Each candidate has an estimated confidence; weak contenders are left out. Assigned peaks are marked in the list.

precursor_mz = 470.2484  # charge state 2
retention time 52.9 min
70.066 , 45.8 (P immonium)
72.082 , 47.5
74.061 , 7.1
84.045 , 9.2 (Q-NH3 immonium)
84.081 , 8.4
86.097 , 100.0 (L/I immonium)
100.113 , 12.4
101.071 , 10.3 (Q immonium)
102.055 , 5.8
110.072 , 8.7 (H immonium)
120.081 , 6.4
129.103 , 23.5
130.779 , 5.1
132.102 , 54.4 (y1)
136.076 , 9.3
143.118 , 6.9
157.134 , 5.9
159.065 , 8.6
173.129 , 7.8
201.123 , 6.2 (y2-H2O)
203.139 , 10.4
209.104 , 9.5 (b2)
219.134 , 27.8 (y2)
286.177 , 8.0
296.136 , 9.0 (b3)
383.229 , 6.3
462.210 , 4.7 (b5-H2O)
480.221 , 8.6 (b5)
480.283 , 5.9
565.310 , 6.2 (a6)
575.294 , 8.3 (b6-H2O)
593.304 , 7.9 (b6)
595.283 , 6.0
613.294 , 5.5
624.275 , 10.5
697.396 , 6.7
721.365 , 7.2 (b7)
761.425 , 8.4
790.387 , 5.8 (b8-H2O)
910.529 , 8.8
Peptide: AHSPSLQSL - 99%
PTMs: none
Calculated mass: 938.4821 Da
Backbone bonds with an ion: 6 of 8
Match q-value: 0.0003
Protein match: RNA exonuclease 1 homolog (REXO1, Q8N1G1)
Position in protein: 792-800
Organism: Homo sapiens

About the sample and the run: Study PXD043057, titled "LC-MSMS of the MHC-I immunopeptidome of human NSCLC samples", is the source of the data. Material from Homo sapiens was analysed. The sample: material: lung tumor tissue; clinical group: non-small cell lung carcinoma; extract: MHC class I immunoprecipitation (W6/32), eluted peptides. No protease was added before measurement. The instrument used was orbitrap.